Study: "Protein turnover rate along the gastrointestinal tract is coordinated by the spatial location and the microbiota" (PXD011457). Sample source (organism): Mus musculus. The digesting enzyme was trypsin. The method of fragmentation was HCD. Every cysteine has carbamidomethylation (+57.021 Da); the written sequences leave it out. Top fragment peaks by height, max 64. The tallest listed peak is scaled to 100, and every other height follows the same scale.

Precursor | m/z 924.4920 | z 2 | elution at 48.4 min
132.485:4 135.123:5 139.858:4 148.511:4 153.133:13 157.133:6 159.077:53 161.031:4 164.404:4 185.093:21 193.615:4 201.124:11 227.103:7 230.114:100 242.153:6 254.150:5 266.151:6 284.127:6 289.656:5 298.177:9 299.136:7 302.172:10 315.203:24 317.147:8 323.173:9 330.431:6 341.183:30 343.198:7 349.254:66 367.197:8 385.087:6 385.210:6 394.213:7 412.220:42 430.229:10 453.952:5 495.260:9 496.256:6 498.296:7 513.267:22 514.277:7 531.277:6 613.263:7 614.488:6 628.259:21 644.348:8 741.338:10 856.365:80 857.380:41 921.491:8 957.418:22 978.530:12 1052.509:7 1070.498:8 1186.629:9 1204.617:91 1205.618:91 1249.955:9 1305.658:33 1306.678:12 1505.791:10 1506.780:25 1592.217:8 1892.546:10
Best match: TGAISLTPEGSQELDPVK[Label:13C(6)]
Probability correct: 99%
Mods: a heavy SILAC label on K18 | Monoisotopic mass: 1846.9620 Da | Backbone bonds with an ion: 10 of 17 | Protein match: Cadherin-17 (Cdh17, Q9R100) | Location: 185-202 | Precursor neutral mass: 1846.969 Da | Residues whose order the peaks leave open: T1-G2, P8-E9, S11-D15, P16-V17
Ion assignments: 153.133 = y1, 349.254 = y3, 921.491 = y8, 978.530 = y9, 1204.617 = y11, 1305.658 = y12, 1505.791 = y14, 159.077 = b2, 230.114 = b3, 343.198 = b4, 430.229 = b5, 135.123 = y1-H2O, 412.220 = b5-H2O, 315.203 = a4, 201.124 = int. IS, 227.103 = int. PE, 242.153 = int. GAI, 284.127 = int. PEG, 302.172 = int. SLT, 628.259 = int. PEGSQE, 1205.618 = y11 13C